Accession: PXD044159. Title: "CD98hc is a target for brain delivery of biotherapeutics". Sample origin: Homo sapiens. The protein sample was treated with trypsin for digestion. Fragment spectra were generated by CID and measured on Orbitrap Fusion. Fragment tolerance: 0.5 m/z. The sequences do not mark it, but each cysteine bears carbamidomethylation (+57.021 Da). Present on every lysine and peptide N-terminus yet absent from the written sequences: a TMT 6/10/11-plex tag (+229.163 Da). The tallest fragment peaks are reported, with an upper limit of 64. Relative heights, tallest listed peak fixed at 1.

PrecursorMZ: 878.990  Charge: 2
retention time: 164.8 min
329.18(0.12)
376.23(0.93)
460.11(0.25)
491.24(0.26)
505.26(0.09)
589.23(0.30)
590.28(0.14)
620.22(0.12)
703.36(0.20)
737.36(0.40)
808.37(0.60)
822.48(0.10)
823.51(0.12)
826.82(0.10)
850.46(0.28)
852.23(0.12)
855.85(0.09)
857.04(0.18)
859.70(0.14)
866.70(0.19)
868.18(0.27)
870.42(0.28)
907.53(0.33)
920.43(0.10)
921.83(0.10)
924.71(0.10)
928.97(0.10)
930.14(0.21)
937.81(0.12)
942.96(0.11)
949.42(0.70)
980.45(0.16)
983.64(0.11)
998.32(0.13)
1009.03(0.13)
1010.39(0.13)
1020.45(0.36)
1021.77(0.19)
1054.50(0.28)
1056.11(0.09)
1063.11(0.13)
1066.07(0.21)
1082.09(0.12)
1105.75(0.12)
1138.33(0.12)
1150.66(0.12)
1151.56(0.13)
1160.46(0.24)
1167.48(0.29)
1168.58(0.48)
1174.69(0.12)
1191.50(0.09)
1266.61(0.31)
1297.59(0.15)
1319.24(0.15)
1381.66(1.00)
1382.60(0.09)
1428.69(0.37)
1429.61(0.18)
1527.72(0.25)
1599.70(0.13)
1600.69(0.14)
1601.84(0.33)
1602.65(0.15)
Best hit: VMENFVAFVDK
Probability correct: 99%
Other candidates: n/a
Modifications: only the fixed ones | Chemical formula: C76[13C]8H131N15[15N]2O21S | Share of listed intensity explained: 58% | Bond coverage: 10 of 10 | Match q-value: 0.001 | Protein match: Albumin (ALB, P02769) | Protein positions: 570-580 | Order not shown by the fragments: none
Assignments:
376.23	y1 +K
491.24	y2 +D
590.28	y3 +V
737.36	y4 +F
808.37	y5 +A
907.53	y6 +V
1054.50	y7 +F
1168.58	y8 +N
1297.59	y9 +E
1428.69	y10 +M
329.18	b1 +V
460.11	b2 +M
589.23	b3 +E
703.36	b4 +N
850.46	b5 +F
949.42	b6 +V
1020.45	b7 +A
1167.48	b8 +F
1266.61	b9 +V
1381.66	b10 +D
1151.56	y8-NH3
1382.60	b10 isotope
1429.61	y10 isotope